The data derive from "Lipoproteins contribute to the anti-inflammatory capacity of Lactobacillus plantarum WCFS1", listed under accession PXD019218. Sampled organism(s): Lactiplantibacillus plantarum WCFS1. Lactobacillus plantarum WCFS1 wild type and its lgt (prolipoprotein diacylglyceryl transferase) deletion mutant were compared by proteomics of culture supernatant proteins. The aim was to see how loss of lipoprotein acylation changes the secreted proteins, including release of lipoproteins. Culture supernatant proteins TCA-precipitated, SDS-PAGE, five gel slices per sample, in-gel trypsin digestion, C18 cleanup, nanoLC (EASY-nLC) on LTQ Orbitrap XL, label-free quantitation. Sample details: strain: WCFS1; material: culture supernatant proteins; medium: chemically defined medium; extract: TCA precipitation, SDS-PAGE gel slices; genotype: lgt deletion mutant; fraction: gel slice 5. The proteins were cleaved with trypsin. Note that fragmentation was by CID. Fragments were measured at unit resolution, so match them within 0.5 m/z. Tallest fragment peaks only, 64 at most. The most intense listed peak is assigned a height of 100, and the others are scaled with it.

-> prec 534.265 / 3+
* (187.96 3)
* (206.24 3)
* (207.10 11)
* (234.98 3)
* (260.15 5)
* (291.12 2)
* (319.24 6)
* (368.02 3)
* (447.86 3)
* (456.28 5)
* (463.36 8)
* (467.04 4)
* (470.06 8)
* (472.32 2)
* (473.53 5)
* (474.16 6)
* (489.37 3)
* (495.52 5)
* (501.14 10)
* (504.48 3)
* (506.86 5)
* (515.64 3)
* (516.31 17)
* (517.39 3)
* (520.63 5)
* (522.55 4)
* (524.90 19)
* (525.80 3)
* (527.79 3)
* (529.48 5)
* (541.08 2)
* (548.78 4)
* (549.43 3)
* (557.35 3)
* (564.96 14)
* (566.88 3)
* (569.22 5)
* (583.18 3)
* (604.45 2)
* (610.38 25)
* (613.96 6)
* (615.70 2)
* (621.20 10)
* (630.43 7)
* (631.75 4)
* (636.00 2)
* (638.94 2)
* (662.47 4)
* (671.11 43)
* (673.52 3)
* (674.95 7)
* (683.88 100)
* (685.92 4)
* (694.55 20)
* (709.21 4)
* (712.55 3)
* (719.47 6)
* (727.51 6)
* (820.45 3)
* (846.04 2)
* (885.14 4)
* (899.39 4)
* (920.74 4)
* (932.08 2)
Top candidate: YAFSADNQGRSSVAK (prob. 0.90)
Mods: none
Elemental formula: C68H105N21O24
Calculated mass: 1599.7641 Da
Backbone bonds with an ion: 3 of 14
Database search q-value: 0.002
From protein: Prophage P1 protein 2, mitogenic factor, cell surface lipoprotein (lp_0625, F9UL89)
Position in protein: 112-126
Organism: Lactiplantibacillus plantarum
Order not shown by the fragments: Y1-A2, A5-K15
Peaks accounted for: {"207.10": "a(2)", "566.88": "y(11) 2+", "610.38": "y(12) 2+", "683.88": "y(13) 2+"}